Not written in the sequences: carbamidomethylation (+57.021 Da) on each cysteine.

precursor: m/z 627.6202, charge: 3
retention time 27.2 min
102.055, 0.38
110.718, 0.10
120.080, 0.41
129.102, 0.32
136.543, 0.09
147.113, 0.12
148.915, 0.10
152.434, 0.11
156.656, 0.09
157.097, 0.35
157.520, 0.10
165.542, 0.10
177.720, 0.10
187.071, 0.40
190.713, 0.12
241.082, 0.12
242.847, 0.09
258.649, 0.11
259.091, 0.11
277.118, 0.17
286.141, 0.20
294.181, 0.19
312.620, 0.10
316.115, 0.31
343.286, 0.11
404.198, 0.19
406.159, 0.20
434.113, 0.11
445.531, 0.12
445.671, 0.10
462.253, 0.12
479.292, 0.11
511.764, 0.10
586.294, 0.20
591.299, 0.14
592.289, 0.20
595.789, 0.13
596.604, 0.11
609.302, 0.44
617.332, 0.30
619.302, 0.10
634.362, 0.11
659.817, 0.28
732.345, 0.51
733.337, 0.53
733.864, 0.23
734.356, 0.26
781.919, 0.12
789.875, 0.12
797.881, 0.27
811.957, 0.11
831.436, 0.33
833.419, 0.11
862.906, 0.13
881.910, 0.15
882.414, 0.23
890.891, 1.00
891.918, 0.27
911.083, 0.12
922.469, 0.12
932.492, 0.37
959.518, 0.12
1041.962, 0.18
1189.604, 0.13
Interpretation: VGEEFEEQTVDGRPCK with an M+1 precursor [fairly high]
Mods: only the fixed ones
Molecular formula: C78H122N22O30S
Calculated mass: 1878.8418 Da
Explained intensity: 37%
Protein: Cellular retinoic acid-binding protein 2 (CRABP2, P29373)
Measured neutral mass: 1879.839 Da (M+1 peak)
Order taken from the database: E6-V10, D11-R13, P14-C15
Fragment ions: 890.891 = y15^2+, 733.337 = y12^2+, 732.345 = y6, 120.080 = Imm-F, 102.055 = Imm-E, 157.097 = b2, 129.102 = a2, 316.115 = GEE internal, 659.817 = y11^2+, 286.141 = b3, 406.159 = EEF internal, 404.198 = y3, 147.113 = y1

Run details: Organism: Homo sapiens. The proteins had been digested by trypsin. Fragmentation type: HCD.